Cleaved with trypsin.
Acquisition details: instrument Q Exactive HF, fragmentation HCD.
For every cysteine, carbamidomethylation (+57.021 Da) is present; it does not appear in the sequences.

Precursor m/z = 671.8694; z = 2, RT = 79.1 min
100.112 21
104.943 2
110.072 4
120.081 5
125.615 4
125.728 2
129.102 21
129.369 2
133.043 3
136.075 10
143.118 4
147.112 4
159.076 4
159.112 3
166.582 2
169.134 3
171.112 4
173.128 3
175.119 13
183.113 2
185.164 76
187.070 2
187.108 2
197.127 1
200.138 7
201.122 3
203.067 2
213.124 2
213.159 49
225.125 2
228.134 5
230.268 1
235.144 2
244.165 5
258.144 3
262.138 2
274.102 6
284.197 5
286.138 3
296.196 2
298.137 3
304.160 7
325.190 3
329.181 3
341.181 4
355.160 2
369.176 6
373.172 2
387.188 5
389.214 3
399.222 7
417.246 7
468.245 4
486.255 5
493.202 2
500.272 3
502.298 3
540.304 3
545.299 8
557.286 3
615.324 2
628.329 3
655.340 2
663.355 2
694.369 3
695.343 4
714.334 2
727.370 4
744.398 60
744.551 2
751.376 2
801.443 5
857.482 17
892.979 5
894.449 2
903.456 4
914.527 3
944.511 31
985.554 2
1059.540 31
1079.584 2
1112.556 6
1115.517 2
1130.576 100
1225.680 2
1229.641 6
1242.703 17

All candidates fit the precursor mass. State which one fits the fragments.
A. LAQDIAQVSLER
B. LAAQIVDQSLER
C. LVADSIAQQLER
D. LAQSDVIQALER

C. Matches (b and y ions) = 5 for A, 5 for B, 15 for C and 5 for D.

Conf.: confident
Peak identities: {"y1": 175.119, "y2": 304.160, "y3": 417.246, "y4": 545.299, "y6": 744.398, "y7": 857.482, "y8": 944.511, "y9": 1059.540, "y10": 1130.576, "y11": 1229.641, "y11++": 615.324, "b2": 213.159, "b3": 284.197, "b4": 399.222, "b5": 486.255, "y6-NH3": 727.370, "y10-H2O": 1112.556, "b5-H2O": 468.245, "a2": 185.164, "parent-NH3++": 663.355, "internal-VA-CO": 143.118, "internal-AD-CO": 159.076, "internal-VA": 171.112, "internal-SI-CO": 173.128, "internal-SI-H2O": 183.113, "internal-AD": 187.070, "internal-SI": 201.122, "internal-DS": 203.067, "internal-ADS": 274.102, "internal-VAD": 286.138, "internal-VADS": 373.172, "internal-ADSI": 387.188}